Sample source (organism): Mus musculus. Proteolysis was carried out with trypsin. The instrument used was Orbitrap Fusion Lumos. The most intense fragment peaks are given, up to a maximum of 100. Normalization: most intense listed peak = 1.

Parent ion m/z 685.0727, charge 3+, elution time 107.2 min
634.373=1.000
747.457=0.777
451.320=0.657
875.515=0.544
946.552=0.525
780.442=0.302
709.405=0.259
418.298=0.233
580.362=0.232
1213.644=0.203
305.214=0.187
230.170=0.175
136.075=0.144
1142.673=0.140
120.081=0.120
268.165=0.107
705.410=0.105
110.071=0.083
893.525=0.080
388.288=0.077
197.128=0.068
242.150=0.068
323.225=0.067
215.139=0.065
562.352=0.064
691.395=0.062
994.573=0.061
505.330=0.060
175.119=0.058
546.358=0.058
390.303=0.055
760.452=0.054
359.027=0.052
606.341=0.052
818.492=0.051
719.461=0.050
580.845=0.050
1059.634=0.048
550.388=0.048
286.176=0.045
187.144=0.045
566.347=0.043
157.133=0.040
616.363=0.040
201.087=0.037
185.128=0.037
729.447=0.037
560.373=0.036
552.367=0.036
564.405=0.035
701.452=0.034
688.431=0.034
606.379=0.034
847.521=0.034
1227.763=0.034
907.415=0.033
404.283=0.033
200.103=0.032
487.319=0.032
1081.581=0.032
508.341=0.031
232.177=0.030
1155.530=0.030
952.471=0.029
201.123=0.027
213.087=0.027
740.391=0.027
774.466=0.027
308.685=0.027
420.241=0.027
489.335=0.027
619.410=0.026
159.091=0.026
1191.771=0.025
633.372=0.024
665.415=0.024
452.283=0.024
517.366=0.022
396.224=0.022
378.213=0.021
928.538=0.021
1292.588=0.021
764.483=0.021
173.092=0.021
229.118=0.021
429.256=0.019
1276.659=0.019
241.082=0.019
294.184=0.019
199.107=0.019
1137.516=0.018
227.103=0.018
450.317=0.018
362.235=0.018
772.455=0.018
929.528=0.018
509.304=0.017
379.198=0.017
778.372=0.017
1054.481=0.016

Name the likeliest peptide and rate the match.
(+304.21)-LSEIQALTLAEEK(+304.21)
P(correct): 99%

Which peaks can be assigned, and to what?
ion	m/z
internal AL-CO	157.133
internal AE-CO	173.092
internal AL	185.128
internal LT-CO	187.144
internal LT-H2O	197.128
internal QA	200.103
internal AE	201.087
internal LT	215.139
internal IQ	242.150
internal ALT-H2O	268.165
internal ALT	286.176
tag ion	305.214
a1	390.303
b1	418.298
y1	451.320
b2-H2O	487.319
b2	505.330
y2-H2O	562.352
y2	580.362
y8-H2O 2+	580.845
a3	606.379
b3-H2O	616.363
b3	634.373
y3-H2O	691.395
y3	709.405
a4	719.461
b4-H2O	729.447
b4	747.457
y4	780.442
a5	847.521
b5	875.515
y5	893.525
b6-H2O	928.538
b6-NH3	929.528
b6	946.552
y6	994.573
b7	1059.634
b8-H2O	1142.673

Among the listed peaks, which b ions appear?
b1, b2, b3, b4, b5, b6 and b7.